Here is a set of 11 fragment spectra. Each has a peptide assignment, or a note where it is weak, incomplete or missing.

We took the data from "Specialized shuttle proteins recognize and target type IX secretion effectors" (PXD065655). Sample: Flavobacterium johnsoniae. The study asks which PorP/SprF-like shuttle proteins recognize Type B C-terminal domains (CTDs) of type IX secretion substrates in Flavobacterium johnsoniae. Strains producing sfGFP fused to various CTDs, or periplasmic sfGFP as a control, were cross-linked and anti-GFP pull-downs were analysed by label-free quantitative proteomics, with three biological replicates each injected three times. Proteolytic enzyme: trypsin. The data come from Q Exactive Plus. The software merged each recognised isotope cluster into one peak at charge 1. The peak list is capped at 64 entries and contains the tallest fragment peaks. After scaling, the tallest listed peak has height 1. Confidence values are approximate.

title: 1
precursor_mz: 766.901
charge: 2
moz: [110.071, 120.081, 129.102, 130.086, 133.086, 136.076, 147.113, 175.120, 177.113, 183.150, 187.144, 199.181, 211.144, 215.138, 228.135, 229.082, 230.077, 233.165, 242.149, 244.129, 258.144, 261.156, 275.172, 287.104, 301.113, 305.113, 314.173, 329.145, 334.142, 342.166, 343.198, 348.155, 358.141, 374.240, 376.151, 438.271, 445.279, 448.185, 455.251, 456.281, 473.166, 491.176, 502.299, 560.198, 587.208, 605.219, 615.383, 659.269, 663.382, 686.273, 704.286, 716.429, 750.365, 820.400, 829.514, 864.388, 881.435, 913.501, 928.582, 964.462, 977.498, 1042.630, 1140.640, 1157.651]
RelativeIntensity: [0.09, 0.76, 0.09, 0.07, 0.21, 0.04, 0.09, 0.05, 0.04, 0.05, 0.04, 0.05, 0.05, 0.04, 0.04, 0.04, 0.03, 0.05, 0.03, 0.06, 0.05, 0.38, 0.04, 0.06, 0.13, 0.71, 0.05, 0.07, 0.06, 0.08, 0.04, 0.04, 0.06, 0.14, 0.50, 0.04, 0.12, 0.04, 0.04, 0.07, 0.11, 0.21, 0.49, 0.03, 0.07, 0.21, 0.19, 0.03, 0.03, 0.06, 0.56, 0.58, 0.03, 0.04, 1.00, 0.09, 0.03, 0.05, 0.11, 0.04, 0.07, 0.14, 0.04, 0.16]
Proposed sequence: (+27.99)-EFADNVITIGAINK
Conf.: probable
Backbone bonds with an ion: 12 of 13
From protein: Subtilase family protein (SAMN05444388_101751, A0A1M5H8U8)
Protein positions: 406-419
Organism: Flavobacterium johnsoniae
Residues whose order the peaks leave open: E1-F2
Assignments:
| m/z | ion |
|---|---|
| 120.081 | imm F |
| 129.102 | y1-H2O |
| 130.086 | y1-NH3 |
| 147.113 | y1 |
| 187.144 | internal IT-CO |
| 215.138 | internal IT |
| 228.135 | internal IN |
| 230.077 | internal DN |
| 242.149 | internal IGA |
| 244.129 | y2-NH3 |
| 261.156 | y2 |
| 287.104 | b2-H2O |
| 301.113 | internal ADN |
| 305.113 | b2 |
| 329.145 | internal DNV |
| 334.142 | internal FAD |
| 343.198 | internal TIGA |
| 348.155 | a3 |
| 358.141 | b3-H2O |
| 374.240 | y3 |
| 376.151 | b3 |
| 445.279 | y4 |
| 448.185 | internal FADN |
| 456.281 | y9-NH3²⁺ |
| 473.166 | b4-H2O |
| 491.176 | b4 |
| 502.299 | y5 |
| 587.208 | b5-H2O |
| 605.219 | b5 |
| 615.383 | y6 |
| 686.273 | b6-H2O |
| 704.286 | b6 |
| 716.429 | y7 |
| 829.514 | y8 |
| 928.582 | y9 |
| 1042.630 | y10 |
| 1157.651 | y11 |

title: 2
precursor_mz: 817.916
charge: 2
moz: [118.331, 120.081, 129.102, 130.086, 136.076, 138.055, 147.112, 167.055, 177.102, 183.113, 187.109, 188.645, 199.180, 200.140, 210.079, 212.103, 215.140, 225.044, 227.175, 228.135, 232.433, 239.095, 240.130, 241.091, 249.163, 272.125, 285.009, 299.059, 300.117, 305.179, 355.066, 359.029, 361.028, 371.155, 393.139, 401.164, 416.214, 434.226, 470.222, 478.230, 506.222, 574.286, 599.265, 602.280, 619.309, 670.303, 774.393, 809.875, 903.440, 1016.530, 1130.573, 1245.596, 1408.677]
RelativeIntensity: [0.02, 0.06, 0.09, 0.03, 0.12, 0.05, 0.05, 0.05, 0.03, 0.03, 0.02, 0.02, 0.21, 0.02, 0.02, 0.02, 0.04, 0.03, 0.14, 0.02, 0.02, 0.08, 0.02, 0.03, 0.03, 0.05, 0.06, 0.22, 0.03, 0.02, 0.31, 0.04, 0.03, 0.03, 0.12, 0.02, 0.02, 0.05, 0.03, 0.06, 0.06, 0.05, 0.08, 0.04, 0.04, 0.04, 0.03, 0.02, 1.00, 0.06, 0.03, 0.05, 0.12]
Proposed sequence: IIYDNIPTD(+57.02)VEASK
Conf.: likely
Assignments:
| m/z | ion |
|---|---|
| 129.102 | y1-H2O |
| 130.086 | y1-NH3 |
| 136.076 | imm Y |
| 147.112 | y1 |
| 199.180 | a2 |
| 200.140 | internal NI-CO |
| 227.175 | b2 |
| 228.135 | internal NI |
| 272.125 | internal D(+57.02)V |
| 305.179 | y3 |
| 371.155 | internal PTD(+57.02) |
| 393.139 | internal YDN |
| 401.164 | internal D(+57.02)VE |
| 416.214 | y4-H2O |
| 434.226 | y4 |
| 470.222 | internal PTD(+57.02)V |
| 506.222 | internal IYDN |
| 599.265 | internal PTD(+57.02)VE |
| 602.280 | b5-NH3 |
| 619.309 | b5 |
| 670.303 | internal PTD(+57.02)VEA |
| 903.440 | y8 |
| 1016.530 | y9 |
| 1130.573 | y10 |
| 1245.596 | y11 |
| 1408.677 | y12 |

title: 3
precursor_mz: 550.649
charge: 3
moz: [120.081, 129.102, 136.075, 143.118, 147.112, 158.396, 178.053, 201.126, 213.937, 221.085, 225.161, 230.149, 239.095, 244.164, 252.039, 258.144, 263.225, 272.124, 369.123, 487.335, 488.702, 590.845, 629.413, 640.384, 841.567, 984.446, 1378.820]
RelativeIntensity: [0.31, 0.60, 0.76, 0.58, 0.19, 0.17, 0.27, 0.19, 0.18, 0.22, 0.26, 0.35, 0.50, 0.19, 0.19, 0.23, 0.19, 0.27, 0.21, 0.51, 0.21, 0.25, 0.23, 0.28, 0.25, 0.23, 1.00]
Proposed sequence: DGVVVH(+57.02)TGELVALKR
Conf.: unlikely
Close rivals: DGVVVHTGE(+57.02)LVALKR (unlikely)
Assignments (best match):
| m/z | ion |
|---|---|
| 272.124 | b3 |
| 487.335 | y4 |
| 590.845 | y10²⁺ |
| 640.384 | y11²⁺ |
| 1378.820 | y12 |

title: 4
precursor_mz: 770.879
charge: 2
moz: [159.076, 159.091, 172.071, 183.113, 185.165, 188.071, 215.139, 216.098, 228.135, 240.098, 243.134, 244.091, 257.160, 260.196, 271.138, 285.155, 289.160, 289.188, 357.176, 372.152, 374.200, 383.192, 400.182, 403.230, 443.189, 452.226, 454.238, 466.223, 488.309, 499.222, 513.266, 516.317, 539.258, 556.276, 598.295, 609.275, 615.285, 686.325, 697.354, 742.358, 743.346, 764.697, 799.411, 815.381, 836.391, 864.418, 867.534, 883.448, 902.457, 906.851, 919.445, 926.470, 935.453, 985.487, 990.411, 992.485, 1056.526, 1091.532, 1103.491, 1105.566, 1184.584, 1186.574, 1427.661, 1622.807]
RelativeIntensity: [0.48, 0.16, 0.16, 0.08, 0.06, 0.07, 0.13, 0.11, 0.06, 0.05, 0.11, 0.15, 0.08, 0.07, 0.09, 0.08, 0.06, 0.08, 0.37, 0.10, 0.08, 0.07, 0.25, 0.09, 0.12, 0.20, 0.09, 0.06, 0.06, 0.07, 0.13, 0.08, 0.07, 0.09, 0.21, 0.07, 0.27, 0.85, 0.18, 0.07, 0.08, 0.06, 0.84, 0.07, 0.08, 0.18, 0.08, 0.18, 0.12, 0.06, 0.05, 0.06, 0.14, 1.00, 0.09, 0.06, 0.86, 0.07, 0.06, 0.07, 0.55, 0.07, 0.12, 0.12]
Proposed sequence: (+57.02)-IGEQAWIAYYNR
Conf.: possible
Close rivals: IGE(+57.02)QAWIAYYNR (unlikely)
Assignments (best match):
| m/z | ion |
|---|---|
| 159.091 | imm W |
| 228.135 | b2 |
| 289.160 | y2 |
| 357.176 | b3 |
| 452.226 | y3 |
| 556.276 | b5 |
| 615.285 | y4 |
| 686.325 | y5 |
| 742.358 | b6 |
| 799.411 | y6 |
| 926.470 | b8 |
| 985.487 | y7 |
| 1056.526 | y8 |
| 1184.584 | y9 |

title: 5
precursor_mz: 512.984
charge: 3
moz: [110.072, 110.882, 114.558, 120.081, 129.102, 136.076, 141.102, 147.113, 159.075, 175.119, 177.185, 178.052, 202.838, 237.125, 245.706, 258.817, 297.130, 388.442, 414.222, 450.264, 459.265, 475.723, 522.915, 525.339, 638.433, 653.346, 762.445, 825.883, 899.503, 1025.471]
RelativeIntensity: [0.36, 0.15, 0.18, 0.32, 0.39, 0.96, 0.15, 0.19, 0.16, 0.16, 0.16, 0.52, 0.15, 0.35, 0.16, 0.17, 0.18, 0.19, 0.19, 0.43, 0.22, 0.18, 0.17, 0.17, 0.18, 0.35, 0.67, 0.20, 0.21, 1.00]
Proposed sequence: KSPIVIPAGVTVEVK
Conf.: possible
Assignments:
| m/z | ion |
|---|---|
| 129.102 | y1-H2O |
| 147.113 | y1 |
| 450.264 | y9²⁺ |
| 525.339 | b5 |

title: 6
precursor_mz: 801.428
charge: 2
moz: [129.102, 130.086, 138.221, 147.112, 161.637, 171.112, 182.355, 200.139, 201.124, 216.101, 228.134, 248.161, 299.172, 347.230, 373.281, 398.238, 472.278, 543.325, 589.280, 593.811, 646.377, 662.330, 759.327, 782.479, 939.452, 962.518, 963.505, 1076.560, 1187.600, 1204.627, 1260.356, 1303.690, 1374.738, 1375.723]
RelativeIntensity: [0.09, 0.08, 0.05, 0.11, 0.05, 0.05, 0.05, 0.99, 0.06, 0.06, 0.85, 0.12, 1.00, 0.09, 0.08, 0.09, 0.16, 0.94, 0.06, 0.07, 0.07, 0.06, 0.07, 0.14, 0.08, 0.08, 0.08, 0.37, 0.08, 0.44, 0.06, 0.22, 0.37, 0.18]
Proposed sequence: (+57.02)-AVAVQNTNTAEVVTK
Conf.: possible
Assignments:
| m/z | ion |
|---|---|
| 129.102 | y1-H2O |
| 130.086 | y1-NH3 |
| 147.112 | y1 |
| 171.112 | internal VA |
| 200.139 | a2 |
| 201.124 | internal VT |
| 216.101 | internal NT |
| 228.134 | b2 |
| 248.161 | y2 |
| 299.172 | b3 |
| 347.230 | y3 |
| 398.238 | b4 |
| 593.811 | y11-H2O²⁺ |
| 646.377 | y6 |
| 939.452 | b9-NH3 |
| 962.518 | y9 |
| 1076.560 | y10 |
| 1187.600 | y11-NH3 |
| 1204.627 | y11 |
| 1303.690 | y12 |
| 1374.738 | y13 |

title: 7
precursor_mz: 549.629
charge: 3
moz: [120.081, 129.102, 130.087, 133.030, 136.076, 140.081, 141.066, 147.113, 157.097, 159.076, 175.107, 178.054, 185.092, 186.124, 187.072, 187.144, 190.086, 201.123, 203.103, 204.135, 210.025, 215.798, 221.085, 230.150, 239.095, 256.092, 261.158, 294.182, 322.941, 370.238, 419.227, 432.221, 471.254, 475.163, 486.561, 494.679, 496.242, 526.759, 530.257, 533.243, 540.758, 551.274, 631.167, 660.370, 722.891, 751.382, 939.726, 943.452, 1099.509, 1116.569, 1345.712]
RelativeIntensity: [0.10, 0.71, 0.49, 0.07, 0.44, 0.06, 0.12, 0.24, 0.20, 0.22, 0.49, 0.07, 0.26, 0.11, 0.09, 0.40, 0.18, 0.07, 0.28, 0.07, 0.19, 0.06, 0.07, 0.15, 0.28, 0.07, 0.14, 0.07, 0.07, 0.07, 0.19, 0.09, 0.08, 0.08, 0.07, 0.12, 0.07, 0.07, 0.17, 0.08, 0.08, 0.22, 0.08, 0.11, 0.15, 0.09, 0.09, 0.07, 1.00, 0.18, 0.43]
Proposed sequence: TTVTKD(+57.02)GLNLQGTNK
Conf.: likely
Assignments:
| m/z | ion |
|---|---|
| 129.102 | y1-H2O |
| 130.087 | y1-NH3 |
| 147.113 | y1 |
| 175.107 | a2 |
| 185.092 | b2-H2O |
| 203.103 | b2 |
| 261.158 | y2 |
| 419.227 | y4 |
| 471.254 | internal KD(+57.02)GL |
| 530.257 | y5-NH3 |
| 660.370 | y6 |
| 722.891 | y13²⁺ |
| 1116.569 | y10 |
| 1345.712 | y12 |

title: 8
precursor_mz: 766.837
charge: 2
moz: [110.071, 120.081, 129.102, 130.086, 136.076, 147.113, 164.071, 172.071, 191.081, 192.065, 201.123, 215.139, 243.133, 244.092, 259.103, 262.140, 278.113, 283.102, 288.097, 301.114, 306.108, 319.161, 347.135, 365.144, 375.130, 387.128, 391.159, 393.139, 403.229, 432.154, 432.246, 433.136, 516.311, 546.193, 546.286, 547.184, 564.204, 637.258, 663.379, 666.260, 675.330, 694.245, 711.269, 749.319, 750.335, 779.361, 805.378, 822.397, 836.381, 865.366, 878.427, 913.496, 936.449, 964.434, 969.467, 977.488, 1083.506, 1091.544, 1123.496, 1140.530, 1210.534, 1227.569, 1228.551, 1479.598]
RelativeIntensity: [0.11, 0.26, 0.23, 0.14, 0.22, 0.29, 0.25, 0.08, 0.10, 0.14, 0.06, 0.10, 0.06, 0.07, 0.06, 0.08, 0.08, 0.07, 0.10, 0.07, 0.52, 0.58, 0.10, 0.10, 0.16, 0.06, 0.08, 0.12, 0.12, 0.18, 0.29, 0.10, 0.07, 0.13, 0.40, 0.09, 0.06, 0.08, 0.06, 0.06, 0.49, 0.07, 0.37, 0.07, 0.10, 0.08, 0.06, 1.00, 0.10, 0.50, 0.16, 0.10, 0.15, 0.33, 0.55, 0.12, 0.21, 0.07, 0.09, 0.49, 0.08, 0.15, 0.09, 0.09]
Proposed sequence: (+27.99)-YNSGNFFENLGDK
Conf.: likely
Assignments:
| m/z | ion |
|---|---|
| 120.081 | imm F |
| 129.102 | y1-H2O |
| 130.086 | y1-NH3 |
| 136.076 | imm Y |
| 147.113 | y1 |
| 164.071 | a1 |
| 172.071 | internal GN |
| 192.065 | b1 |
| 244.092 | internal EN |
| 259.103 | internal NSG |
| 262.140 | y2 |
| 278.113 | a2 |
| 288.097 | b2-H2O |
| 306.108 | b2 |
| 319.161 | y3 |
| 365.144 | a3 |
| 375.130 | b3-H2O |
| 391.159 | internal FEN |
| 393.139 | b3 |
| 432.154 | b4-H2O |
| 432.246 | y4 |
| 433.136 | b4-NH3 |
| 546.193 | b5-H2O |
| 546.286 | y5 |
| 547.184 | b5-NH3 |
| 564.204 | b5 |
| 675.330 | y6 |
| 694.245 | b6-NH3 |
| 711.269 | b6 |
| 805.378 | y7-NH3 |
| 822.397 | y7 |
| 969.467 | y8 |
| 1083.506 | y9 |
| 1123.496 | y10-NH3 |
| 1140.530 | y10 |
| 1210.534 | y11-NH3 |
| 1227.569 | y11 |

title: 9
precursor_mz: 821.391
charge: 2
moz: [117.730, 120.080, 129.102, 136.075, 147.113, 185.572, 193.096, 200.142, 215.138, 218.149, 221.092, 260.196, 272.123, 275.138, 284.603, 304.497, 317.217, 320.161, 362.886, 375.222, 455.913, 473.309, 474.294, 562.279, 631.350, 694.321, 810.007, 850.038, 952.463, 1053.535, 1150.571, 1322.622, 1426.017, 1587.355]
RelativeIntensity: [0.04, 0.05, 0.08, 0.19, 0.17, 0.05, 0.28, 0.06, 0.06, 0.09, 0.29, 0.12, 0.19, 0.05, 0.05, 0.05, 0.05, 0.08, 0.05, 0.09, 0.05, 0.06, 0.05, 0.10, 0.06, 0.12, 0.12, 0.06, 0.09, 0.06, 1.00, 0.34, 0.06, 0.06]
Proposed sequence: GYVGDPTSNYN(+0.98)GVVAK
Conf.: probable
Close rivals: GYVGDPTSN(+0.98)YNGVVAK (unlikely)
Backbone bonds with an ion: 9 of 15
Residues whose order the peaks leave open: G1-Y2, G4-D5, S8-N11, G12-V13
Assignments (best match):
| m/z | ion |
|---|---|
| 129.102 | y1-H2O |
| 136.075 | imm Y |
| 147.113 | y1 |
| 193.096 | a2 |
| 218.149 | y2 |
| 221.092 | b2 |
| 272.123 | internal VGD |
| 317.217 | y3 |
| 320.161 | b3 |
| 473.309 | y5 |
| 952.463 | y9 |
| 1053.535 | y10 |
| 1150.571 | y11 |
| 1322.622 | y13 |

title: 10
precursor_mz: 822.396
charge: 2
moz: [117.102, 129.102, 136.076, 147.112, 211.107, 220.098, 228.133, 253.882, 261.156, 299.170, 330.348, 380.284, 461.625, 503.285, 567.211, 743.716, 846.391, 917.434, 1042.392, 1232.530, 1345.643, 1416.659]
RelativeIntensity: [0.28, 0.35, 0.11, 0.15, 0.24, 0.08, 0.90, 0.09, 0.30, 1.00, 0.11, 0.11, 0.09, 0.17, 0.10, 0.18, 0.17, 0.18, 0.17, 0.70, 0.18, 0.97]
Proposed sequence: VQALEE(+57.02)ANNDLENK
Conf.: possible
Close rivals: VQALE(+57.02)EANNDLENK (unlikely)
Assignments (best match):
| m/z | ion |
|---|---|
| 129.102 | y1-H2O |
| 147.112 | y1 |
| 211.107 | b2-NH3 |
| 228.133 | b2 |
| 261.156 | y2 |
| 299.170 | b3 |
| 503.285 | y4 |
| 846.391 | y7 |
| 917.434 | y8 |
| 1232.530 | y10 |
| 1345.643 | y11 |
| 1416.659 | y12 |

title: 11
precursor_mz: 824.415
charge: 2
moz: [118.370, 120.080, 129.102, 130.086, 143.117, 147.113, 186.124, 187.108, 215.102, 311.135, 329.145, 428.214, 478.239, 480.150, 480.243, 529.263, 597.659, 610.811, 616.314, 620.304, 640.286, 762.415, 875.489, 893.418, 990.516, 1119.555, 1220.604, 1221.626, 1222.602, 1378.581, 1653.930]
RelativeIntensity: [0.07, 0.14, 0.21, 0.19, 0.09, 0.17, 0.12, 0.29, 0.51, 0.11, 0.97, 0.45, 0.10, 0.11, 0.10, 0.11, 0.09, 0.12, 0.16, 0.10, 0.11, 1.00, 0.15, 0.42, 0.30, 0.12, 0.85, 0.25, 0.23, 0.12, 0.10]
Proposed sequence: (+27.99)-SVNVTEDLPGKDFAK
Conf.: likely
Close rivals: S(+27.99)VNVTEDLPGKDFAK (unlikely)
From protein: Chromosome partitioning protein ParA (SAMN05444388_10241, A0A1M6XSP6)
Protein positions: 257-271
Organism: Flavobacterium johnsoniae
Assignments (best match):
| m/z | ion |
|---|---|
| 120.080 | imm F |
| 129.102 | y1-H2O |
| 130.086 | y1-NH3 |
| 147.113 | y1 |
| 186.124 | internal GK |
| 187.108 | a2 |
| 215.102 | b2 |
| 311.135 | b3-H2O |
| 329.145 | b3 |
| 428.214 | b4 |
| 480.243 | y4 |
| 529.263 | b5 |
| 610.811 | y11²⁺ |
| 640.286 | b6-H2O |
| 762.415 | y7 |
| 875.489 | y8 |
| 990.516 | y9 |
| 1119.555 | y10 |
| 1220.604 | y11 |